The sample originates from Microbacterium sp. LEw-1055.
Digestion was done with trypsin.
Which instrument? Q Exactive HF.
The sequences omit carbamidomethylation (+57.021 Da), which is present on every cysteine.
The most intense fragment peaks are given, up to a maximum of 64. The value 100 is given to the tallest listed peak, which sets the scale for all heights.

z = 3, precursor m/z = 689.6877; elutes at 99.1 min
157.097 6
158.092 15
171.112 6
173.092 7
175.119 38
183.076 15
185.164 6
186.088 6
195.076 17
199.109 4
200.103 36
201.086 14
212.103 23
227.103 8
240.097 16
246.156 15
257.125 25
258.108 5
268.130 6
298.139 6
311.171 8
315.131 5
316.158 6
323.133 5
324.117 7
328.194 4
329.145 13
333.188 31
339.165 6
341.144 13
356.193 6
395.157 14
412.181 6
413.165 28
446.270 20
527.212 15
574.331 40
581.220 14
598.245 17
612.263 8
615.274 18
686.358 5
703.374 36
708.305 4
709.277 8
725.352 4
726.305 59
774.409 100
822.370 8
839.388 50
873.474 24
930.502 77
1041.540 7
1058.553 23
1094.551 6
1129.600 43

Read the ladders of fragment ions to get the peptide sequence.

Precursor m/z = 689.6877, charge = 3+, neutral mass = 2066.041 Da.

y series, read from the C-terminus, starting from water plus a proton (19.018):
y1 175.119: +156.101 = R
y2 246.156: +71.037 = A
y3 333.188: +87.032 = S
y4 446.270: +113.082 = L/I
y5 574.331: +128.061 = Q
y6 703.374: +129.043 = E
y7 774.409: +71.035 = A
y8 873.474: +99.065 = V
y9 930.502: +57.028 = G
y10 1058.553: +128.051 = Q
y11 1129.600: +71.047 = A
From the last y ion up to MH+: 937.45 = residues left unassigned

b series (read from the N-terminus; start 1.007, a proton):
b2 212.103: +211.096 = a gap (could be N + P, in either order)
b3 341.144: +129.041 = E
b4 412.181: +71.037 = A
b5 527.212: +115.031 = D
b6 598.245: +71.033 = A
b7 726.305: +128.060 = Q
b8 839.388: +113.083 = L/I

Joining the ladders at b 839.388 and y 1129.600: 99.07 = V

Partial sequence: <211.096>EADAQLVAQGVAEQLSAR. Any L could be I.

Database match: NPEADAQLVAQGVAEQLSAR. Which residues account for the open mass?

NP accounts for the 211.096 gap (calc. 211.096).
Its calculated mass is 2066.039 Da, and the precursor gives 2066.041.

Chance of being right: 99%
Peak annotations: 157.097 -> int(GV), 158.092 -> y1-17, 171.112 -> int(VA), 173.092 -> int(EA-28), 175.119 -> y1, 183.076 -> int(EA-18), 186.088 -> int(QG), 195.076 -> b2-17, 199.109 -> int(PE-28), 200.103 -> int(AQ), 201.086 -> int(EA), 212.103 -> b2, 227.103 -> int(PE), 240.097 -> int(EQ-18), 246.156 -> y2, 257.125 -> int(AQG), 258.108 -> int(EQ), 298.139 -> int(PEA), 315.131 -> int(DAQ), 316.158 -> y3-17, 323.133 -> b3-18, 324.117 -> b3-17, 329.145 -> int(AEQ), 333.188 -> y3, 341.144 -> b3, 356.193 -> int(VAQG), 395.157 -> b4-17, 412.181 -> b4, 413.165 -> int(PEAD), 446.270 -> y4, 527.212 -> b5, 574.331 -> y5, 581.220 -> b6-17, 598.245 -> b6, 612.263 -> int(PEADAQ), 703.374 -> y6, 709.277 -> b7-17, 726.305 -> b7, 774.409 -> y7, 822.370 -> b8-17, 839.388 -> b8, 873.474 -> y8, 930.502 -> y9, 1041.540 -> y10-17, 1058.553 -> y10, 1129.600 -> y11